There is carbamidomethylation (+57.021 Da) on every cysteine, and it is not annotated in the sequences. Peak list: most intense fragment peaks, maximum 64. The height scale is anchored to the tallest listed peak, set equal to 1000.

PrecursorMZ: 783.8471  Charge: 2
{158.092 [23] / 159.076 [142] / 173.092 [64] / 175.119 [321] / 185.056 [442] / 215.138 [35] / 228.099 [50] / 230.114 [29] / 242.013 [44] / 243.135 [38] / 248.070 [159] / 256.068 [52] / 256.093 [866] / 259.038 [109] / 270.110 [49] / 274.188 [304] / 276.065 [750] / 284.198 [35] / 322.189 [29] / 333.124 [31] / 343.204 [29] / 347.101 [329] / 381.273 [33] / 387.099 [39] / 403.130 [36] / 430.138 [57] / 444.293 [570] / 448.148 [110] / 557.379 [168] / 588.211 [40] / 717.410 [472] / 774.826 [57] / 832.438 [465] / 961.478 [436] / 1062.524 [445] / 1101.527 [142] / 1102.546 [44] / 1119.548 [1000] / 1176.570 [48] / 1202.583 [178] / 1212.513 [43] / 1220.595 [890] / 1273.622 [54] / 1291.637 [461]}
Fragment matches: 175.12: y1 +R | 274.19: y2 +V | 444.29: y4 +GI | 557.38: y5 +I | 717.41: y6 +C | 832.44: y7 +D | 961.48: y8 +E | 1062.52: y9 +T | 1119.55: y10 +G | 1220.60: y11 +T | 1291.64: y12 +A | 276.07: b2 +DC | 347.10: b3 +A | 448.15: b4 +T | 158.09: y1-NH3 | 1101.53: y10-H2O | 1202.58: y11-H2O | 1273.62: y12-H2O | 430.14: b4-H2O | 588.21: b6-H2O | 248.07: a2 | 159.08: int TG | 173.09: int AT | 230.11: int ATG | 284.20: int IGI | 333.12: int CAT
Hits:
1. DCATGTEDCIGIVR | confident
Bonds covered: 11 of 13
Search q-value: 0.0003
Protein match: Uncharacterized protein (THAPSDRAFT_24564, B8CAS8)
Precursor neutral mass: 1565.680 Da
Order not shown by the fragments: D1-C2, G11-I12

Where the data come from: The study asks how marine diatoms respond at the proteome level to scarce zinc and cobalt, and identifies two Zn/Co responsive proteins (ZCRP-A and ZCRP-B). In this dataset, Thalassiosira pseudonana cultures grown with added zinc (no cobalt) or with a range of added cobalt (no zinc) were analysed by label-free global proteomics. Experimental condition: organism: Thalassiosira pseudonana; strain: CCMP1335; material: whole cells; treatment: cobalt added (no zinc); time: log phase; medium: EDTA-buffered trace metal seawater medium. For digestion, trypsin was used. Mass spectrometer: Q Exactive.